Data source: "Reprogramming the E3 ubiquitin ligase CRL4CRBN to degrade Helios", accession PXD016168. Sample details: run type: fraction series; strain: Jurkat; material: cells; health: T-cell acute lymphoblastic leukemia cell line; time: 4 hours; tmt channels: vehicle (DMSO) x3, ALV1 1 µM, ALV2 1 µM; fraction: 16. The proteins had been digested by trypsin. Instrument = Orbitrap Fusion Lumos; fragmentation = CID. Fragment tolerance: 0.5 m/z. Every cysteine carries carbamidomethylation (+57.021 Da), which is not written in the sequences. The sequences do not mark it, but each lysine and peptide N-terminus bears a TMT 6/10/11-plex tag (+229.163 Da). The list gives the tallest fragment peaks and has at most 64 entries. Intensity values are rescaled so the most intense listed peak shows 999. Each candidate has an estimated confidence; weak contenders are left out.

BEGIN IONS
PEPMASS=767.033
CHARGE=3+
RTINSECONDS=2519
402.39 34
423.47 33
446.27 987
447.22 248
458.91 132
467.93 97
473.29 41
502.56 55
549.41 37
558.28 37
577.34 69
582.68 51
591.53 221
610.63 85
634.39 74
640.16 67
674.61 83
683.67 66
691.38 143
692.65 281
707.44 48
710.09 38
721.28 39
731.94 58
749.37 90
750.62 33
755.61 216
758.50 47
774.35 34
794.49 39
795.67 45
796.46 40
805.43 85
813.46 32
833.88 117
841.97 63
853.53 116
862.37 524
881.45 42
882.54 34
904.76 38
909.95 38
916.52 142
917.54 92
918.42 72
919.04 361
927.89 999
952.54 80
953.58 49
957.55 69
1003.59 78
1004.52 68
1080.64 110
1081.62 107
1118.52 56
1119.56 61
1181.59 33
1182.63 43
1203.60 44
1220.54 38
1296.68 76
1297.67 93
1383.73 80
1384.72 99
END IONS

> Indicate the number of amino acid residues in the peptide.
Its length is 21 residues.

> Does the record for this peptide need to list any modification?
No.

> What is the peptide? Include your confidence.
TAFGTSSAQTDSPQGGMPSSR
Posterior probability: 0.99
Close rivals: nothing close

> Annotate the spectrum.
b2 402.39; y4 446.27; y4 M+1 447.22; y9++ 458.91; b3 549.41; y5 577.34; b10++ 591.53; y12++ 610.63; y6 634.39; y13++ 674.61; y7 691.38; b12++ 692.65; b5 707.44; y14++ 710.09; b13-H2O++ 731.94; b6 794.49; b15++ 833.88; b16++ 862.37; b7 881.45; y9 916.52; y9 M+1 917.54; b17++ 927.89; b8 952.54; b8 M+1 953.58; y10 1003.59; b9 1080.64; y11 1118.52; b10 1181.59; b11 1296.68; b12 1383.73

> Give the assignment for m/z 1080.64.
Identity of m/z 1080.64: b9 - the first 9 residues (TAFGTSSAQ), charge 1+.

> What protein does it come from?
Zinc finger protein 217 (ZNF217, O75362), residues 242 to 262.

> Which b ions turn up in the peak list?
b2, b3, b5, b6, b7, b8, b9, b10, b11, b12, b15, b16 and b17.